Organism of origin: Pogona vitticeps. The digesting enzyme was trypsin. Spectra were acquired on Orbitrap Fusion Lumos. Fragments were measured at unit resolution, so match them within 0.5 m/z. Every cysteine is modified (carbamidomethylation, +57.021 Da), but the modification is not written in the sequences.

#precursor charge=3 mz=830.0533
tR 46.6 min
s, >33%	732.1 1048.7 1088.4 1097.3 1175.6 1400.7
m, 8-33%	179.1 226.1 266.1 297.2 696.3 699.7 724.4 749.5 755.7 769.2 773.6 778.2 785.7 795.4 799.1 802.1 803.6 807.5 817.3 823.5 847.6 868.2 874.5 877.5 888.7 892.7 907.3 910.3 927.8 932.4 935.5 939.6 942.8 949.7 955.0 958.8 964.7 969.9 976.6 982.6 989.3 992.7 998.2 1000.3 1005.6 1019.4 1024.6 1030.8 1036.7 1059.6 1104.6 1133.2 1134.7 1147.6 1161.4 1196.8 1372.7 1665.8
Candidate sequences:
1. SRTLSQSSEAGAPQPPAPTMEVSC, good, 90%
Precursor mass error: +0.4 ppm
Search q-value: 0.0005
Protein: Protein NDRG2 (NDRG2, A0A6J0UQN3)
Taxon: Pogona vitticeps
Fragment ions:
| m/z | ion |
|---|---|
| 1175.6 | b12 |
| 1400.7 | b14 |
| 1088.4 | y10 |
| 266.1 | y2 |
| 226.1 | b2-H2O |
| 1665.8 | b17 |
| 976.6 | b9 |
| 1104.6 | b11 |
| 179.1 | y1 |
| 749.5 | b15^2 |
| 932.4 | b19^2 |
| 847.6 | b8 |
| 998.2 | b20^2 |